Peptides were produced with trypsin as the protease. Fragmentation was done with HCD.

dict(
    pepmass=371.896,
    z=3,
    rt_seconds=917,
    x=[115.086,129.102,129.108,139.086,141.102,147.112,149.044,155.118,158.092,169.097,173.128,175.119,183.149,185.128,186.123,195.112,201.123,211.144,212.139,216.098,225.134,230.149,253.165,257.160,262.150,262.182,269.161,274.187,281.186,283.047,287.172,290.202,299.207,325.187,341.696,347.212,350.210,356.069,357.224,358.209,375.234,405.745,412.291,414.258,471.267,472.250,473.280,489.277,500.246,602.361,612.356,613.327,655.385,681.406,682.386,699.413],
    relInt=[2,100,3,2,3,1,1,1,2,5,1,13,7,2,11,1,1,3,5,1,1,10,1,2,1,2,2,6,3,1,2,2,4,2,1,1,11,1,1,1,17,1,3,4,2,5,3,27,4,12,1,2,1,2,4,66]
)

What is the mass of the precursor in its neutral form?
That works out to 1112.666 Da: (m/z − 1.00728) × 3.

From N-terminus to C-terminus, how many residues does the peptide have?
A total of 10 residues.

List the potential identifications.
1. GKTKPLNTVR	0.99

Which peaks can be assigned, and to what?
y6 = 699.413, y4 = 489.277, y3 = 375.234, y1 = 175.119, y5 = 602.361, b2 = 186.123, y6²⁺ = 350.210, int(KT) = 230.149, int(PL-CO) = 183.149, y2 = 274.187, b2-NH3 = 169.097, y4-NH3 = 472.250, int(KT-H2O) = 212.139, y6-NH3 = 682.386, y7²⁺ = 414.258, int(PL) = 211.144, y2-NH3 = 257.160, b3 = 287.172, y6-H2O = 681.406, y1-NH3 = 158.092, int(PLN) = 325.187, y4-H2O = 471.267, b3-H2O = 269.161, int(NT) = 216.098, int(TV-CO) = 173.128, y6-NH3²⁺ = 341.696, y3-NH3 = 358.209, y3-H2O = 357.224, int(TV) = 201.123, y7-NH3²⁺ = 405.745

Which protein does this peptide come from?
Collagen alpha-1(XII) chain (COL12A1, Q99715), residues 1839 to 1848.

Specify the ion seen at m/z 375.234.
The peak at m/z 375.234 comes from y3, that is, the last 3 residues (TVR), charge 1+.

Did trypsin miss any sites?
1 altogether: after K2.